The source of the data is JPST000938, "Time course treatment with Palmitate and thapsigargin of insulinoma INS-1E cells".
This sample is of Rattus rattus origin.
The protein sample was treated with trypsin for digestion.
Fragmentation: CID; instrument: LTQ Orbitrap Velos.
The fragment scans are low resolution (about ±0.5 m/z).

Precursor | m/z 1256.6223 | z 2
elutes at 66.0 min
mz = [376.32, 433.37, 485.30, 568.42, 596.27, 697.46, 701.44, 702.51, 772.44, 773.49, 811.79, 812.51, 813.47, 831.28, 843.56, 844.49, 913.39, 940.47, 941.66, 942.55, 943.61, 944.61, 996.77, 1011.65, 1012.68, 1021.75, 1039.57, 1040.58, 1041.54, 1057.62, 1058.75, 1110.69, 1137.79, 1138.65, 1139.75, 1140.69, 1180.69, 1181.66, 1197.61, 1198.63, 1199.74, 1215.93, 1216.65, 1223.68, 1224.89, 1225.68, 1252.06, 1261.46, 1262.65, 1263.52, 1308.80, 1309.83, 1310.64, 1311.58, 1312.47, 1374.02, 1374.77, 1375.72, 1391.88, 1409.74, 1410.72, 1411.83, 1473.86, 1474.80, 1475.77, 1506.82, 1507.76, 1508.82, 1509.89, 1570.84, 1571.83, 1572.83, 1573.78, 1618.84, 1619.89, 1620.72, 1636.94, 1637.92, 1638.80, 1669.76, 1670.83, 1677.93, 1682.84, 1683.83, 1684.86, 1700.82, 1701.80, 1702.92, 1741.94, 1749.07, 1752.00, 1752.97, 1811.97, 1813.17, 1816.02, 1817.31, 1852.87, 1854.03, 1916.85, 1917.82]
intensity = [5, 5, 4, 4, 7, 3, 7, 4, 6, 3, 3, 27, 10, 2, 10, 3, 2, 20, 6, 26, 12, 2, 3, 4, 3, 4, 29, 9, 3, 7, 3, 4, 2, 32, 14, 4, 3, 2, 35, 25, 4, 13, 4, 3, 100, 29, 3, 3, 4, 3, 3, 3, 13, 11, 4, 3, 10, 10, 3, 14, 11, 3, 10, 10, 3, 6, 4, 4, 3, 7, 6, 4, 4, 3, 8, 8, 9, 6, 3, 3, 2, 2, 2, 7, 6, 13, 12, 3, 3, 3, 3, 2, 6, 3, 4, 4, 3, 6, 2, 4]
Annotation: 376.32 b1, 433.37 b2, 485.30 y3, 568.42 a3, 697.46 b4, 701.44 y5, 702.51 y5 13C, 772.44 y6, 773.49 y6 13C, 812.51 b5, 813.47 b5 13C, 843.56 y7, 844.49 y7 13C, 940.47 b6, 941.66 b6 13C, 942.55 y8, 943.61 y8 13C, 1011.65 a7, 1021.75 b7-H2O, 1039.57 b7, 1040.58 b7 13C, 1057.62 y9, 1058.75 y9 13C, 1110.69 a8, 1138.65 b8, 1139.75 b8 13C, 1223.68 a9, 1308.80 b10, 1374.77 y12, 1375.72 y12 13C, 1473.86 y13, 1474.80 y13 13C, 1570.84 b12, 1571.83 b12 13C, 1682.84 y15-H2O, 1683.83 y15-NH3, 1684.86 y15-NH3 13C, 1700.82 y15, 1701.80 y15 13C, 1811.97 b15, 1816.02 y16, 1916.85 y17
Candidate sequences:
1) (itraq8)-AGYTDQVVIGM(ox)DVAASEFYR (confidence 99%)
Modified residues: an iTRAQ 8-plex tag on the N-terminus and oxidation on M11
Precursor error: +1.7 ppm
Intensity explained: 46%
Cleavages seen: 15 of 19
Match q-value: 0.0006
Neutral mass: 2511.230 Da